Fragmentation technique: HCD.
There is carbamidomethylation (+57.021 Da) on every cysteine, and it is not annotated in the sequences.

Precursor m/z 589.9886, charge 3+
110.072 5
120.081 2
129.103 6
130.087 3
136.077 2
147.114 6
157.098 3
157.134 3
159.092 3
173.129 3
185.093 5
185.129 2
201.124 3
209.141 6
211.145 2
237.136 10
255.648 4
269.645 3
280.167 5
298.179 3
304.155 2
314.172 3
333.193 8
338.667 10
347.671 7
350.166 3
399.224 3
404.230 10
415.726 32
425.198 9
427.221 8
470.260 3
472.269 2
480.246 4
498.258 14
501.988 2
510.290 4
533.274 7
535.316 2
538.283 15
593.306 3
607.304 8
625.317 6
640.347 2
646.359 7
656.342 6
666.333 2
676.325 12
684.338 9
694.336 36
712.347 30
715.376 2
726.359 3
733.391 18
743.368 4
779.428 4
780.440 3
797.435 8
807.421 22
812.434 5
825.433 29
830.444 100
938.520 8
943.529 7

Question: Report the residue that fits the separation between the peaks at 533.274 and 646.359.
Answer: A residue mass of 113.084, that of leucine or isoleucine (L/I), matches the observed gap of 113.085.

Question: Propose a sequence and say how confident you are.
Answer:
- HVMGISSLLPSLEAWK [0.99]

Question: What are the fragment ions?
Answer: 830.444 is y(7), 694.336 is b(7)-18, 415.726 is y(7)(2+), 712.347 is b(7), 825.433 is b(8), 807.421 is b(8)-18, 733.391 is y(6), 538.283 is b(5), 498.258 is int. PSLEA, 237.136 is b(2), 404.230 is y(3), 684.338 is int. PSLEAW, 425.198 is b(4), 333.193 is y(2), 427.221 is int. PSLE, 607.304 is b(6)-18, 938.520 is b(9), 797.435 is a(8), 943.529 is y(8), 646.359 is y(5), 347.671 is b(7)-18(2+), 533.274 is y(4), 209.141 is a(2), 147.114 is y(1), 129.103 is y(1)-18, 625.317 is b(6), 110.072 is imm H, 812.434 is y(7)-18, 280.167 is int. LPS-18, 185.093 is int. PS, 510.290 is a(5), 201.124 is int. IS, 157.098 is int. PS-28, 159.092 is imm W, 173.129 is int. IS-28, 298.179 is int. LPS, 350.166 is b(3)-18, 314.172 is int. LEA, 269.645 is b(5)(2+), 130.087 is y(1)-17, 472.269 is y(8)(2+), 304.155 is b(6)-18(2+), 211.145 is int. LP, 715.376 is y(6)-18

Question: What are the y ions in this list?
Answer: y1, y2, y3, y4, y5, y6, y7 and y8.

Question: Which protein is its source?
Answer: D-3-phosphoglycerate dehydrogenase (PHGDH, O43175), residues 507 to 522.

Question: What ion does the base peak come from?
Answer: The ion y(7) accounts for m/z 830.444: the last 7 residues (PSLEAWK), charge 1+.